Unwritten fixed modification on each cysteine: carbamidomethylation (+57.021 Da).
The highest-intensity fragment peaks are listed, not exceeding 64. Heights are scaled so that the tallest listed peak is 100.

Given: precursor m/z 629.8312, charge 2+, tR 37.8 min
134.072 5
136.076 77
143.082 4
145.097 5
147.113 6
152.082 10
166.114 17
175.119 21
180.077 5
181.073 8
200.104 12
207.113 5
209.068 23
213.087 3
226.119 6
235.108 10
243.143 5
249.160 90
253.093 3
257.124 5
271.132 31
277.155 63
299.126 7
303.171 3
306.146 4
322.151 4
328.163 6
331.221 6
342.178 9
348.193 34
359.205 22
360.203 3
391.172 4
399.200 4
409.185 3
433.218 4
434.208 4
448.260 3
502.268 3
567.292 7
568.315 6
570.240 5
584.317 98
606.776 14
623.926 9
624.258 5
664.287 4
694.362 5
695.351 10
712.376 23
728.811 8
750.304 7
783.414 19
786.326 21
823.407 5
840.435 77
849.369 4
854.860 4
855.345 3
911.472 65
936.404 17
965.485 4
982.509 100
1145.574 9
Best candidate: LYAAGAQPQPSR (confidence 99%)
Calculated mass: 1257.6466 Da
Bond coverage: 9 of 11
Protein match: Fatty acid synthase (A0A8R2R2F9)
Protein positions: 816-827
Order not fixed by the main ion series: P8-Q9, P10-S11
Fragment assignments: {"175.119": "y1+", "359.205": "y3+", "584.317": "y5+", "712.376": "y6+", "783.414": "y7+", "840.435": "y8+", "911.472": "y9+", "982.509": "y10+", "1145.574": "y11+", "277.155": "b2+", "348.193": "b3+", "342.178": "y3-NH3+", "567.292": "y5-NH3+", "694.362": "y6-H2O+", "695.351": "y6-NH3+", "823.407": "y8-NH3+", "965.485": "y10-NH3+", "249.160": "a2+", "143.082": "internal AA", "200.104": "internal AQ", "207.113": "internal YA-CO", "226.119": "internal QP", "235.108": "internal YA", "257.124": "internal GAQ", "306.146": "internal YAA", "328.163": "internal AGAQ", "136.076": "imm(Y)"}

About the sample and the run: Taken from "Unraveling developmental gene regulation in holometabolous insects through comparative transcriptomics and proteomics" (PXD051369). Sample: Bombyx mori. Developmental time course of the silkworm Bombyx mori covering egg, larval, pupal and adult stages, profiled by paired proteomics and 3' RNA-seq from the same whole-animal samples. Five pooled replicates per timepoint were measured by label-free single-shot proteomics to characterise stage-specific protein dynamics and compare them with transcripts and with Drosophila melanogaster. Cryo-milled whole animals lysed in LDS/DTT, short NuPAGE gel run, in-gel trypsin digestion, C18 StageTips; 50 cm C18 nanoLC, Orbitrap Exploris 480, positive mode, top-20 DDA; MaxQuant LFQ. Digested with trypsin. MS instrument: Orbitrap Exploris 480 | fragmentation: HCD.